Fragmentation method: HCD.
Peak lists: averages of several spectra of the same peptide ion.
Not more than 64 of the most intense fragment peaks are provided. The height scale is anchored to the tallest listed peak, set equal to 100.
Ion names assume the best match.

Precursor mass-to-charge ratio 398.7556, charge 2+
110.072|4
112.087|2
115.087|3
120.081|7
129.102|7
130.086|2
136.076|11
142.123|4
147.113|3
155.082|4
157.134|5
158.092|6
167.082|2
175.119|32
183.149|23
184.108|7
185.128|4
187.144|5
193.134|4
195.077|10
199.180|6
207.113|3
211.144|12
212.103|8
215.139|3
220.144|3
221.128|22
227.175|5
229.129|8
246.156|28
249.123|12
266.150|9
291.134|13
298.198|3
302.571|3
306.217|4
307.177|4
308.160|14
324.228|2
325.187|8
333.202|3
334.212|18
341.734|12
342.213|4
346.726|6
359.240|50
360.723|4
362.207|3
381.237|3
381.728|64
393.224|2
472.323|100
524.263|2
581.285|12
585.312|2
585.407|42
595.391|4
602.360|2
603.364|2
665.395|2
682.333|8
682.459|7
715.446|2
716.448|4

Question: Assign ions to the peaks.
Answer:
175.119 → y1
246.156 → y2
359.240 → y3
472.323 → y4
585.407 → y5
682.459 → y6
341.734 → y6^2
212.103 → b2
325.187 → b3
158.092 → y1-NH3
229.129 → y2-NH3
342.213 → y3-NH3
195.077 → b2-NH3
307.177 → b3-H2O
308.160 → b3-NH3
184.108 → a2
157.134 → internal LA-CO
183.149 → internal PL-CO
185.128 → internal LA
199.180 → internal LL-CO
211.144 → internal PL
227.175 → internal LL
324.228 → internal PLL
112.087 → imm R-NH3

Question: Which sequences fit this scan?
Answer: NPLLLAR
How sure: 0.99
Also possible: n/a

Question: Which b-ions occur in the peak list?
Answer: b2 and b3.